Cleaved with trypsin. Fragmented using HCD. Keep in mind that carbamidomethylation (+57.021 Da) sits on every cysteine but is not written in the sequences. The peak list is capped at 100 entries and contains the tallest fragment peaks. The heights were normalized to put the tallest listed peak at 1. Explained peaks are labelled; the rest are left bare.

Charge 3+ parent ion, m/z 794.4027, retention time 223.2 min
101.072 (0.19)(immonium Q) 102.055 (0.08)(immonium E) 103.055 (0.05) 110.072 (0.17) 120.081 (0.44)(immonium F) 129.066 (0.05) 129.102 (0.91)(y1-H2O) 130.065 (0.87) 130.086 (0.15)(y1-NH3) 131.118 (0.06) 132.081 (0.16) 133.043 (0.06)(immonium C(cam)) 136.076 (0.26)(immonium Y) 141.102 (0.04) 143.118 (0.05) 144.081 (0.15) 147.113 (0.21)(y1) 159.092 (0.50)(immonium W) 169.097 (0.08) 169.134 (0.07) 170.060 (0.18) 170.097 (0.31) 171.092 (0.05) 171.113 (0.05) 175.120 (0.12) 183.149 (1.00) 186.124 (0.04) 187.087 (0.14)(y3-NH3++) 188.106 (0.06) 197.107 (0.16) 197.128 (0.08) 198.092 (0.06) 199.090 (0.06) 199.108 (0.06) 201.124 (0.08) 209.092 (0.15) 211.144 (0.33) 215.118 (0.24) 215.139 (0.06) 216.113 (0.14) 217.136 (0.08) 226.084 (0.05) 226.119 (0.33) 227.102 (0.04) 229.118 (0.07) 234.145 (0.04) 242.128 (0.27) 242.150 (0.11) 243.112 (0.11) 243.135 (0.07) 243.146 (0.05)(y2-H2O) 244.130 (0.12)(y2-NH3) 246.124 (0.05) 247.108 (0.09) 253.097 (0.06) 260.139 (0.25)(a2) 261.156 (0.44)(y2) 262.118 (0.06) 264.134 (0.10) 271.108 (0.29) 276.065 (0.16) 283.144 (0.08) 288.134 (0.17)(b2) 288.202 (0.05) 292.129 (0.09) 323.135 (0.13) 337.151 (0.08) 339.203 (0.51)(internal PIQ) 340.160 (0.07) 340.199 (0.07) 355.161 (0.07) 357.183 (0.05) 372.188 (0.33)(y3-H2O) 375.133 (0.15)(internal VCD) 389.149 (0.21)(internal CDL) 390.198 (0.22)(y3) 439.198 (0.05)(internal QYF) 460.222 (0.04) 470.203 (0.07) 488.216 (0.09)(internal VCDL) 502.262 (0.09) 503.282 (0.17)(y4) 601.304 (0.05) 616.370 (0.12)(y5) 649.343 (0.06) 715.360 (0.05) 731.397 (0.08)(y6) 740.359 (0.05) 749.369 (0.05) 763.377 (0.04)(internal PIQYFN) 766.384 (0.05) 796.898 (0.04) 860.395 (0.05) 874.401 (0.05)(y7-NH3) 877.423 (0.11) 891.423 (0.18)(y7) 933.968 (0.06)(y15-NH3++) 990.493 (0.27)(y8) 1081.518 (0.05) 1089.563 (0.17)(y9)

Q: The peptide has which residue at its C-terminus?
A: K, lysine.

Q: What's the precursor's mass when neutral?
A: The calculation (m/z − 1.00728) × 3 returns 2380.186 Da.

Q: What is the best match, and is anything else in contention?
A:
* WTPIQYFNNKVVCDLIENK (99%)